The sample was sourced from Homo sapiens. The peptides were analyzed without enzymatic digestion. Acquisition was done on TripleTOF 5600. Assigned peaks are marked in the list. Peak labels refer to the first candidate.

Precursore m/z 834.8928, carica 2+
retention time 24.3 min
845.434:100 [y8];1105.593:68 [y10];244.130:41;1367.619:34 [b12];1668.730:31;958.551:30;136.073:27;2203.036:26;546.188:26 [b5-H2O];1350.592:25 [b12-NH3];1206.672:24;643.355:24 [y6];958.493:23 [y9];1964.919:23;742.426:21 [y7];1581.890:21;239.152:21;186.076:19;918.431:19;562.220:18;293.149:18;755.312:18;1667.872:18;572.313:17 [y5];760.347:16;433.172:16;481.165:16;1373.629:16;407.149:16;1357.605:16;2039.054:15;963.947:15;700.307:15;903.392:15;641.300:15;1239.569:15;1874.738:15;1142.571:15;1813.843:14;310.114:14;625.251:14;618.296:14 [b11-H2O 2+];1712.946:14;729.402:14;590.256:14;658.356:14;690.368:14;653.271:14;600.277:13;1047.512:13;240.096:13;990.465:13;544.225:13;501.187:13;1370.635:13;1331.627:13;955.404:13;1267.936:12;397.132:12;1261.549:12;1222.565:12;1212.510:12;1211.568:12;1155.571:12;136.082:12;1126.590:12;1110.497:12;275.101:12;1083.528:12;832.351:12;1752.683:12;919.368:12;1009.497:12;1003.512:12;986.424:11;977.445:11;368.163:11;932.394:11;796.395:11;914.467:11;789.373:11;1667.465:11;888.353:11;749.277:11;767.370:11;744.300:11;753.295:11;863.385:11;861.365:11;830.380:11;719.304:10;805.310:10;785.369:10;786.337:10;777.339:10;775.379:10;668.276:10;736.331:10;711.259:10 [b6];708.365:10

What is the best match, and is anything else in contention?
- ESDMTFICVARNPVS (confident)

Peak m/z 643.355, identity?
For m/z 643.355, the assignment is y6: the last 6 residues (ARNPVS), charge 1+.

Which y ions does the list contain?
y5, y6, y7, y8, y9 and y10.

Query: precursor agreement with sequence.
We calculate m/z 834.8896, so the error is +3.8 ppm.

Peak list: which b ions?
b6 and b12.